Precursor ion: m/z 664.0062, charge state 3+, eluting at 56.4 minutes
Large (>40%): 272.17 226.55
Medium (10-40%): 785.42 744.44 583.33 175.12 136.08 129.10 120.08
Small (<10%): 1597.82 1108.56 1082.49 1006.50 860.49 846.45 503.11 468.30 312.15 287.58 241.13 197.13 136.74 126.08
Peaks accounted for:
| m/z | ion |
|---|---|
| 136.08 | imm Y |
| 175.12 | y1 |
| 197.13 | int PV |
| 241.13 | b2-NH3 |
| 272.17 | y2 |
| 312.15 | int PVD |
| 468.30 | b4 |
| 583.33 | y5 |
| 744.44 | b6 |
| 785.42 | y7 |
| 1006.50 | b8 |
Proposed sequence: TRPIYLDM[+15.9949]QATTPVDPR (0.90)
Precursor error: -1.1 ppm; From protein: cysteine desulfurase (FOMPIDRAFT_1024412, S8E6L1); Residues: 82-98; Measured neutral mass: 1988.997 Da; Residues the ladder does not order: T1-I4, Y5-L6, D7-M8, Q9-A10, P13-D15

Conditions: Sample from Fomitopsis pinicola. Cleavage enzyme: trypsin. The measurements were made on Orbitrap Exploris 480.